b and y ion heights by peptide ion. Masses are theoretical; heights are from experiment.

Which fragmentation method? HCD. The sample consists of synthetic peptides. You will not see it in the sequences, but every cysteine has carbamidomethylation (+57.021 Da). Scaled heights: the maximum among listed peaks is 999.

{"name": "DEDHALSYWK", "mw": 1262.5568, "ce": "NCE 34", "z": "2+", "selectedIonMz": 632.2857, "peak_list": {"147.113": [999, "y1"],"245.077": [203, "b2"],"333.192": [645, "y2"],"452.737": [388, "y7++"],"496.255": [122, "y3"],"497.163": [569, "b4"],"510.251": [252, "y8++"],"568.200": [879, "b5"],"574.772": [110, "y9++"],"583.287": [361, "y4"],"681.284": [494, "b6"],"696.372": [315, "y5"],"767.409": [571, "y6"],"768.316": [501, "b7"],"904.468": [183, "y7"],"931.379": [222, "b8"],"1019.495": [140, "y8"],"1117.458": [72, "b9"]}}

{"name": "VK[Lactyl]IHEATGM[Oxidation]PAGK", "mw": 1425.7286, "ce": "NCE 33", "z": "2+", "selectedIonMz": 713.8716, "peak_list": {"147.113": [102, "y1"],"204.134": [377, "y2"],"275.171": [124, "y3"],"300.192": [999, "b2"],"372.224": [760, "y4"],"413.276": [268, "b3"],"454.745": [73, "b8++"],"507.737": [376, "y10++"],"519.260": [70, "y5"],"528.263": [147, "b9++"],"550.335": [213, "b4"],"564.279": [141, "y11++"],"576.281": [90, "y6"],"664.337": [130, "y12++"],"677.329": [108, "y7"],"679.377": [234, "b5"],"748.366": [229, "y8"],"750.414": [152, "b6"],"851.462": [77, "b7"],"877.408": [297, "y9"],"908.484": [236, "b8"],"1014.467": [454, "y10"],"1055.519": [389, "b9"],"1127.551": [210, "y11"],"1223.609": [68, "b11"]}}

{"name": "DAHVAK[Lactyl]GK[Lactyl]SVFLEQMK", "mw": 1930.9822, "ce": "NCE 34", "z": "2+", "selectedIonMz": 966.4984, "peak_list": {"147.113": [118, "y1"],"187.071": [27, "b2"],"278.153": [89, "y2"],"324.130": [999, "b3"],"406.212": [79, "y3"],"423.199": [317, "b4"],"476.248": [40, "b8++"],"494.236": [217, "b5"],"519.764": [29, "b9++"],"535.254": [133, "y4"],"648.339": [112, "y5"],"694.352": [153, "b6"],"751.373": [75, "b7"],"795.407": [153, "y6"],"894.475": [103, "y7"],"951.489": [96, "b8"],"981.507": [109, "y8"],"1038.521": [84, "b9"],"1137.590": [51, "b10"],"1238.645": [111, "y10"],"1397.742": [36, "b12"],"1438.761": [67, "y11"],"1509.798": [178, "y12"],"1608.867": [49, "y13"]}}

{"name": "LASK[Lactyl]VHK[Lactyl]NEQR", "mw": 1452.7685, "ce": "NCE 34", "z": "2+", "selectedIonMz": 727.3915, "peak_list": {"175.119": [272, "y1"],"185.128": [208, "b2"],"303.178": [182, "y2"],"442.223": [173, "y6++"],"546.263": [376, "y4"],"635.331": [569, "y9++"],"746.379": [394, "y5"],"883.438": [999, "y6"],"982.506": [435, "y7"],"1269.655": [238, "y9"]}}

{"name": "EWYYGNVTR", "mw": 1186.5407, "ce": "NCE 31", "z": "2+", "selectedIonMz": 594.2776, "peak_list": {"175.119": [290, "y1"],"276.167": [148, "y2"],"316.129": [253, "b2"],"355.185": [40, "y6++"],"375.235": [130, "y3"],"436.717": [10, "y7++"],"479.193": [20, "b3"],"489.278": [142, "y4"],"529.756": [6, "y8++"],"546.299": [999, "y5"],"642.256": [2, "b4"],"709.363": [992, "y6"],"813.320": [2, "b6"],"872.426": [922, "y7"],"1058.505": [21, "y8"]}}